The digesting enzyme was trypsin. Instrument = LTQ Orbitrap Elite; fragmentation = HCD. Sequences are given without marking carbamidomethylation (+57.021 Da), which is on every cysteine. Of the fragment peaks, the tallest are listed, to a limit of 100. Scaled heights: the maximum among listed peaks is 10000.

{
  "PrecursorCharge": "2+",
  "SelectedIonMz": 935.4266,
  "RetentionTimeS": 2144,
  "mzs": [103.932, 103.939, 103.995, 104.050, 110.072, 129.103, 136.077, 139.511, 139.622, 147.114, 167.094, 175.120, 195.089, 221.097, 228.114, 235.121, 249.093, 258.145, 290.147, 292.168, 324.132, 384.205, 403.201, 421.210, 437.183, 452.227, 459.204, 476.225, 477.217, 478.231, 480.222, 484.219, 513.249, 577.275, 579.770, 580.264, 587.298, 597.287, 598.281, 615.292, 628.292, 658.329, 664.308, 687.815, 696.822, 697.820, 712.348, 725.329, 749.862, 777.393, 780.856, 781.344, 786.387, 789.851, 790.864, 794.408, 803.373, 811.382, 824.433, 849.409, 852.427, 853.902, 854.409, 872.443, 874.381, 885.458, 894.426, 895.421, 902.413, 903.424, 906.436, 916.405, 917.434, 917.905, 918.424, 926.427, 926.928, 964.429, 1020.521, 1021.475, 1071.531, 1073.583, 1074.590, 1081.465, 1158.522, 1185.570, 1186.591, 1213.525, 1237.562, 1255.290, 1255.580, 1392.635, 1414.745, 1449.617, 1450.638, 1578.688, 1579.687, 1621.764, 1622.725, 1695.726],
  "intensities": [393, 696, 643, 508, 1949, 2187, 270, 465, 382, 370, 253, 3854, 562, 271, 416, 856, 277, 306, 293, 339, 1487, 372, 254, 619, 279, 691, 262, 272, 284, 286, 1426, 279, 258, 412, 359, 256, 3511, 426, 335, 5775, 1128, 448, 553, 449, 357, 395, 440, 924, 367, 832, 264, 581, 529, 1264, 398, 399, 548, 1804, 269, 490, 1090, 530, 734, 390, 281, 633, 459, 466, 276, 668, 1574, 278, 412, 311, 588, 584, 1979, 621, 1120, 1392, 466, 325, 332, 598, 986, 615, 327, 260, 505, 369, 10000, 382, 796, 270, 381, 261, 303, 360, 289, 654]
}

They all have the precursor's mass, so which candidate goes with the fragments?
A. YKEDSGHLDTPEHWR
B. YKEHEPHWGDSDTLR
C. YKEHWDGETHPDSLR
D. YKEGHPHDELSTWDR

Answer: D (YKEGHPHDELSTWDR). How many b and y ions match? 8 for A, 8 for B, 9 for C and 28 for D.

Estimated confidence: high, 90%
Peak annotations:
ion	m/z
y10	1255.580
b5	615.292
y1	175.120
a5	587.298
parent-NH3(2+)	926.928
imm. H	110.072
y7	906.436
EGH internal	324.132
y8	1021.475
y13(2+)	789.851
y10(2+)	628.292
y9	1158.522
y12(2+)	725.329
HP internal	235.121
y6	777.393
y14(2+) 13C	854.409
KEGH internal	452.227
b14	1695.726
b8	964.429
b3	421.210
parent-H2O(2+)	926.427
y13-NH3(2+)	781.344
GH internal	195.089
y5	664.308
y14(2+)	853.902
y10-H2O	1237.562
b7	849.409
y11-H2O(2+)	687.815
b6	712.348
b5-H2O	597.287
y4	577.275
b13(2+)	790.864
b12(2+)	697.820
y11	1392.635
y9(2+)	579.770
y11(2+)	696.822
b2	292.168
KE internal	258.145
y13 13C	1579.687
y2	290.147
b4	478.231
y3	476.225
imm. Y	136.077
y13-H2O(2+)	780.856
y3-NH3	459.204
y13	1578.688
b3-H2O	403.201
GH-CO internal	167.094